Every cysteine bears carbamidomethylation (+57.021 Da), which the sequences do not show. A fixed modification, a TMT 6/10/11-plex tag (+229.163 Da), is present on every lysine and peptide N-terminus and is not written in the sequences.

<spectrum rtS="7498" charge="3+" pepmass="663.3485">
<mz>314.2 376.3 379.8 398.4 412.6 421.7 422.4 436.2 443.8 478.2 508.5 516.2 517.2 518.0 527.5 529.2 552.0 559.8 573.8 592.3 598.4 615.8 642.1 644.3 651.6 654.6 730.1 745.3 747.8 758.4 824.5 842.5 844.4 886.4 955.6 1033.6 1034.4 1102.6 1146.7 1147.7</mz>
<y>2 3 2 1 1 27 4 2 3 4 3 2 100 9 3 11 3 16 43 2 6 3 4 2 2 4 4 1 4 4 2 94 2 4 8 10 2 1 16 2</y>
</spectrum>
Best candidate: LALACQM(ox)IPTDPWAR (confidence 0.99)
PTMs: oxidation on M7
Molecular formula: C85[13C]4H143N22[15N]O24S2
Precursor mass error: +0.7 ppm
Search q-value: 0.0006
Source protein: Citrate lyase alpha chain (PAPYR_9652, A0ABQ8U7X2)
Position in protein: 982-996
Order not shown by the fragments: L1-L3, P9-T10, P12-R15
What each peak is: y7++ at 421.7, y8++ at 478.2, b7-H2O++ at 508.5, b7++ at 517.2, b3 at 527.5, y4 at 529.2, y9++ at 552.0, b8++ at 573.8, b4 at 598.4, y10++ at 615.8, y5 at 644.3, b5 at 758.4, y7-H2O at 824.5, y7 at 842.5, b6 at 886.4, y8 at 955.6, b7 at 1033.6, b7 isotope at 1034.4, y9 at 1102.6, b8 at 1146.7, b8 isotope at 1147.7

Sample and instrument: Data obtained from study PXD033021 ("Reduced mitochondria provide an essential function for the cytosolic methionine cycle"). Sample from Paratrimastix pyriformis. Sample conditions: material: cells; tmt channels: differential centrifugation subcellular fractions (LOPIT). Protease: trypsin. Mass spectrometer Orbitrap Fusion, fragmentation CID. Fragments were measured at unit resolution, so match them within 0.5 m/z.